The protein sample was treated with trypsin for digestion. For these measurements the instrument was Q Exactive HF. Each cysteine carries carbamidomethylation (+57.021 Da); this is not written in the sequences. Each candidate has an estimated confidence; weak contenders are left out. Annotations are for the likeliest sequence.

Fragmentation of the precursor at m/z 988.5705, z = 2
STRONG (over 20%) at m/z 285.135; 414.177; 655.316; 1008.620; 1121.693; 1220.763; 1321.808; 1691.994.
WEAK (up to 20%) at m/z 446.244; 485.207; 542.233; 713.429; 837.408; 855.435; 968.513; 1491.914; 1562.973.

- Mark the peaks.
  y_10 1008.62
y_13 1321.81
y_11 1121.69
b_2 285.14
b_3 414.18
y_17 1691.99
b_6 655.32
y_12 1220.76
b_5 542.23
b_9 968.51
y_16 1562.97
y_15 1491.91
b_8-H2O 837.41
b_4 485.21
b_8 855.44
y_7 713.43

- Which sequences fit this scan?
  FHEAGITVIPVVPSVALAR (99%)

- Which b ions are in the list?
  b2, b3, b4, b5, b6, b8 and b9.

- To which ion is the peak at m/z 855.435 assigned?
  m/z 855.435 is assigned as b_8, that is, the first 8 residues (FHEAGITV), charge 1+.

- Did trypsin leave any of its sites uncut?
  It has none.